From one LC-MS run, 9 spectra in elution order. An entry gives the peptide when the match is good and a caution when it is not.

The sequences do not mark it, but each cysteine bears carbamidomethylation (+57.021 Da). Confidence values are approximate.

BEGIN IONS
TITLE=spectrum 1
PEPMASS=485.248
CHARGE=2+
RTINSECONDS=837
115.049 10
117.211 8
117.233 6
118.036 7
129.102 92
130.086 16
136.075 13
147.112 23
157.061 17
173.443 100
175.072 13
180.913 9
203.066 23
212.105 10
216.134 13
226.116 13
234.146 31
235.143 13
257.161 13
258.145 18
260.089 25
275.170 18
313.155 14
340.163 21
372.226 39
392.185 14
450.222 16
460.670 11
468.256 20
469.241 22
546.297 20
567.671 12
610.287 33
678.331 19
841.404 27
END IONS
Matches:
* KYVESESK - 90%
Theoretical neutral mass: 968.4815 Da
Taxon: Fusobacterium nucleatum
Assignments:
mz,ion
129.102,y(1)-H2O
234.146,y(2)
841.404,y(7)
147.112,y(1)
678.331,y(6)
450.222,y(4)
130.086,y(1)-NH3
392.185,internal YVE
136.075,Imm-Y
216.134,y(2)-H2O

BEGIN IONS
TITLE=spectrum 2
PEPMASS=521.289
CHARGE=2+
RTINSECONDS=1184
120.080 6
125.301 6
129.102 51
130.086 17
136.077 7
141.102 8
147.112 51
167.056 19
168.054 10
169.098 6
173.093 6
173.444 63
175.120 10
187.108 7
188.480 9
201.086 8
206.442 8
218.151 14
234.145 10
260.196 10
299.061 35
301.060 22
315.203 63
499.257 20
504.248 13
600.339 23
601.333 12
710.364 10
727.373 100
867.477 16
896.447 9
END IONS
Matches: no reliable match

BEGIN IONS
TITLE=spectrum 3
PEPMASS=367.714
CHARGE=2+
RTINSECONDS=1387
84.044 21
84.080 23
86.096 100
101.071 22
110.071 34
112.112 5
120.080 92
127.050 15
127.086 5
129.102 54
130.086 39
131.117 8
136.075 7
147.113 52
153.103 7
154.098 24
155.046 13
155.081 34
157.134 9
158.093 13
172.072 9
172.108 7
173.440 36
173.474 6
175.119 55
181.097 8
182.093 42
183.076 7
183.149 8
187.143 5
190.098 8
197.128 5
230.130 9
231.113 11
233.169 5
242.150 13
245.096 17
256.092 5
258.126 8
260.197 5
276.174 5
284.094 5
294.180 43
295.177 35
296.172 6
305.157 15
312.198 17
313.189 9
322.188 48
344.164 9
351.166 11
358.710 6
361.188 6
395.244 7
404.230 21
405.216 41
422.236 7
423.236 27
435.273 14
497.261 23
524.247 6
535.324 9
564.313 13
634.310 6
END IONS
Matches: not identified

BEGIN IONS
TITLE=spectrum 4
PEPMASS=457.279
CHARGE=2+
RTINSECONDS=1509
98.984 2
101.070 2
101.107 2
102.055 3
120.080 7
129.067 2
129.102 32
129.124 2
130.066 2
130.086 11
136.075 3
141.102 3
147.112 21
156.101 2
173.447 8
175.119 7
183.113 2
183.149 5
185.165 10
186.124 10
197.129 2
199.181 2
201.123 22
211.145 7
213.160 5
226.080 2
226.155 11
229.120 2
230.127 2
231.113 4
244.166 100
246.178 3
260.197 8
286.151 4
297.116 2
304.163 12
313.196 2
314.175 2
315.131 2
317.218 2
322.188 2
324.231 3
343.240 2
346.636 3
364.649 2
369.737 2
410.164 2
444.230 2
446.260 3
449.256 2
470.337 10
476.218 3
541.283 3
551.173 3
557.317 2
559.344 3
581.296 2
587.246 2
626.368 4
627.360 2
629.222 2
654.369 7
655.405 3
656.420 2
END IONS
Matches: unidentified

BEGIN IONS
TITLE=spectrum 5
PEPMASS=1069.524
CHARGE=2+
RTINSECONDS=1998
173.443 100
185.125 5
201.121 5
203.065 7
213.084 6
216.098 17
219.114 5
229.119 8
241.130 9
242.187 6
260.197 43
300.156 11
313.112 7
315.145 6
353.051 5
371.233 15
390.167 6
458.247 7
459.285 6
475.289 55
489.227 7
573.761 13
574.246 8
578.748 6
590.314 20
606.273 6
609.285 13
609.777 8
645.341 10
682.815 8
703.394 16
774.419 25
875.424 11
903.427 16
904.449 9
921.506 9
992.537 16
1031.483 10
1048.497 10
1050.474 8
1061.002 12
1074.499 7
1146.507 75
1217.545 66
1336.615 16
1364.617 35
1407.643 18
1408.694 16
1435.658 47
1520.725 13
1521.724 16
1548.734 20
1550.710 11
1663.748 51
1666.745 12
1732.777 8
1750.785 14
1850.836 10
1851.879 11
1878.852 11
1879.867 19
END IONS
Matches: unassigned

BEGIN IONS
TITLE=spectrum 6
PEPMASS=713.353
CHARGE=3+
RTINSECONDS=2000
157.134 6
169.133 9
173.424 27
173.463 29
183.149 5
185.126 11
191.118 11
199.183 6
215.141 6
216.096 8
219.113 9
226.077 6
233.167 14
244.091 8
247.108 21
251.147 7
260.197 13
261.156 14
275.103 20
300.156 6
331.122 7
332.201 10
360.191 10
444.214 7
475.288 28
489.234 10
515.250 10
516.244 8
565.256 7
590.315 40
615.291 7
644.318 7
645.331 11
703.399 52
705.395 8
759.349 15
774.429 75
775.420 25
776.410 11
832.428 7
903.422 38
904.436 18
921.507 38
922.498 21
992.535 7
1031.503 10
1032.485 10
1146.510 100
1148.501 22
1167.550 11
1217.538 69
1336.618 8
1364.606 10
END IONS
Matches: not identified

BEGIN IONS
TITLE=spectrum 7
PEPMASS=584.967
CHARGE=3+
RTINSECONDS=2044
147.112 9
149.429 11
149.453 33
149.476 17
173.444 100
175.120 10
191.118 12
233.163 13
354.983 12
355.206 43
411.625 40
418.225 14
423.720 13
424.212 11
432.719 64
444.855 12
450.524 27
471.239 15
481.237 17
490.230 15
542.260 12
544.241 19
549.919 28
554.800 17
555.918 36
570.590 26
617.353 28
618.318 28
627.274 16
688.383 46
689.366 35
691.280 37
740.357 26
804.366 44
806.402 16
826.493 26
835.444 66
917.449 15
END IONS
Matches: no confident match

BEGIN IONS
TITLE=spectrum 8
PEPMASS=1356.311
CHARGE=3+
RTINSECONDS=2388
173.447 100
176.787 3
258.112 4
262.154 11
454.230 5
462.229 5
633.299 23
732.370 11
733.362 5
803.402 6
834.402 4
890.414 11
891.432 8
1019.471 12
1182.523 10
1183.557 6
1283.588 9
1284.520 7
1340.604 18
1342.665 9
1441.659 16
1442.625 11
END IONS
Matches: unassigned

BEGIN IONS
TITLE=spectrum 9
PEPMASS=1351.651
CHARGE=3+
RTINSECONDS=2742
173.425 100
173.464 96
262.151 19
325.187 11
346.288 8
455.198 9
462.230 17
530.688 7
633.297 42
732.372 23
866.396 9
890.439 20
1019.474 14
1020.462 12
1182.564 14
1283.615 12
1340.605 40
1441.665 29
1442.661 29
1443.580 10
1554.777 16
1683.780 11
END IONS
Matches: unknown

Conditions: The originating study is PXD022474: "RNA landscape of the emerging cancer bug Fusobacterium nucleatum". The sample was prepared from Fusobacterium nucleatum subsp. nucleatum ATCC 23726. Sample details: strain: ATCC 23726. The digesting enzyme was trypsin. Mass spectrometer Orbitrap Fusion, fragmentation HCD.